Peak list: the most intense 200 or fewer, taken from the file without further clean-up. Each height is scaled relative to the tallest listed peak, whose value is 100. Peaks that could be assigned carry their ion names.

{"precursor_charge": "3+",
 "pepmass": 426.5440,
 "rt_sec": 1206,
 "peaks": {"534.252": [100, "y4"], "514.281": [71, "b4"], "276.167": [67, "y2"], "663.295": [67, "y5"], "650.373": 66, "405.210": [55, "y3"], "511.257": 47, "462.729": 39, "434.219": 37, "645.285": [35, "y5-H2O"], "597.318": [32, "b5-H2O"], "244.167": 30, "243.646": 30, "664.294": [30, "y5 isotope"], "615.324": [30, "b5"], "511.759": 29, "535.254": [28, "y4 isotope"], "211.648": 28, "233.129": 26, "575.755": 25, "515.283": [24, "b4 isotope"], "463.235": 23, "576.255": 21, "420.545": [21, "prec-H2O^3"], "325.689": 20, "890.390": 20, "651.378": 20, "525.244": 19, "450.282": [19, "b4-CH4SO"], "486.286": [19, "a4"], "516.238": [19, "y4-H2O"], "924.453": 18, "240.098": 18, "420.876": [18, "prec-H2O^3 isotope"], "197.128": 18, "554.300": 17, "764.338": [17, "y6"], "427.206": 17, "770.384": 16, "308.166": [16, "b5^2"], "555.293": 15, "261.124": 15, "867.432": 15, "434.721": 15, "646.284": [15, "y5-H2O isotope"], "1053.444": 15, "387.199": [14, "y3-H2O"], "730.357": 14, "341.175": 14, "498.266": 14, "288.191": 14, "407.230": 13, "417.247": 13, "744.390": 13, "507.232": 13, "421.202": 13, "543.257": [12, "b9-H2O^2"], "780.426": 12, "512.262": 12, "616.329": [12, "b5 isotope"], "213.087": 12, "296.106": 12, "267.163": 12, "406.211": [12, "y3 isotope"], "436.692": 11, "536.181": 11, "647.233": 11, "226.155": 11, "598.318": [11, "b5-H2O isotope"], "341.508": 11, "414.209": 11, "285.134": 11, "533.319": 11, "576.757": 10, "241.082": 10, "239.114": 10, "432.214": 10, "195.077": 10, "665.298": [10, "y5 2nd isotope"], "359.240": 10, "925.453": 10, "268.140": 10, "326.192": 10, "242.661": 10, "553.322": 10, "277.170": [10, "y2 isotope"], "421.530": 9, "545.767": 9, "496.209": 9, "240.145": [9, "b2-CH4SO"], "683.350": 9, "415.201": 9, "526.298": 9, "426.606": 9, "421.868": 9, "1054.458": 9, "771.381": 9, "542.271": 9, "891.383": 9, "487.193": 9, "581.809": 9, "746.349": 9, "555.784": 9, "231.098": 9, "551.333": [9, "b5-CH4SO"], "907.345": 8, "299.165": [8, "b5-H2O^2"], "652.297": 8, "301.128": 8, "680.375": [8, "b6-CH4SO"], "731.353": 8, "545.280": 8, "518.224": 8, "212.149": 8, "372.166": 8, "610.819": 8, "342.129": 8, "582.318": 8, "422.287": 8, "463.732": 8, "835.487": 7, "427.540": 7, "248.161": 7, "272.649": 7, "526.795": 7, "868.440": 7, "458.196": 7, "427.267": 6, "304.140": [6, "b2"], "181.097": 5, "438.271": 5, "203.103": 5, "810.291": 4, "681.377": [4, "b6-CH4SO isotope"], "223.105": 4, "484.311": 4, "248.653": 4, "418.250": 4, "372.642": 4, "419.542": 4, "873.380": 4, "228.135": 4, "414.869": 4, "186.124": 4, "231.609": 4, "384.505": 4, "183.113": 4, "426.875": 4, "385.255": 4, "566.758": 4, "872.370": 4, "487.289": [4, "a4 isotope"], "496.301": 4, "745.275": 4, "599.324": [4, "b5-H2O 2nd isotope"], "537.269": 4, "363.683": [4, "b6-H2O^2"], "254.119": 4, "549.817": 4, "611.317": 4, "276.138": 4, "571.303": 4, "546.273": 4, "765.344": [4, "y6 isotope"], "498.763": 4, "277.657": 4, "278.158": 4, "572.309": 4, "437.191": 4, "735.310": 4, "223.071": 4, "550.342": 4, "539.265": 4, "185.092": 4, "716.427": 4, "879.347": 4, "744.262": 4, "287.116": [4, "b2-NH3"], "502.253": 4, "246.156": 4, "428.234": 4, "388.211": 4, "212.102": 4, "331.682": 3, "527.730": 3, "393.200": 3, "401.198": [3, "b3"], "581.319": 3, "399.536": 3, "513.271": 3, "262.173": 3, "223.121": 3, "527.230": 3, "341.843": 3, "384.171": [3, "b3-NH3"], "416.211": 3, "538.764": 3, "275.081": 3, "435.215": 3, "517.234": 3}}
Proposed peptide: M[Oxidation]RPLTEEETR 0.75; or something else 0.25
Measured neutral mass: 1276.610 Da

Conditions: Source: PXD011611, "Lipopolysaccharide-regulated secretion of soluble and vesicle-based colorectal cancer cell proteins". Sample origin: Homo sapiens. Sample conditions: health: colorectal cancer. Digestion was done with trypsin. Peptides were fragmented with HCD and the spectra were recorded on Q Exactive.